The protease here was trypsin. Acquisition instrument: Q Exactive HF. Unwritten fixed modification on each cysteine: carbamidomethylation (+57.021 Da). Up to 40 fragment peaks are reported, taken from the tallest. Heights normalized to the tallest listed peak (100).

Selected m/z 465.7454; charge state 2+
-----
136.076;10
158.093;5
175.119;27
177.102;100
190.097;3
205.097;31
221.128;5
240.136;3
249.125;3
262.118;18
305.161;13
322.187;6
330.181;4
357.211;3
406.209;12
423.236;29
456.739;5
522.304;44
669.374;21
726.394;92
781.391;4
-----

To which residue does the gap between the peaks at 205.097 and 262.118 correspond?
Gap 57.021: glycine (G), residue mass 57.021.

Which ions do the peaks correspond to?
175.119 -> y1+ | 322.187 -> y2+ | 423.236 -> y3+ | 522.304 -> y4+ | 669.374 -> y5+ | 726.394 -> y6+ | 205.097 -> b2+ | 262.118 -> b3+ | 158.093 -> y1-NH3+ | 305.161 -> y2-NH3+ | 406.209 -> y3-NH3+ | 177.102 -> a2+ | 456.739 -> precursor-H2O++ | 221.128 -> int TF-CO | 249.125 -> int TF

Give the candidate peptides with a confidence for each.
GFGFVTFR, probability 0.99

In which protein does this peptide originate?
RRM domain-containing protein (KK1_022366, A0A151TNT3), residues 163 to 170.

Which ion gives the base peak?
For m/z 177.102, the assignment is a2+: the first 2 residues (GF), charge 1+, minus CO.

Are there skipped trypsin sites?
No missed cleavages.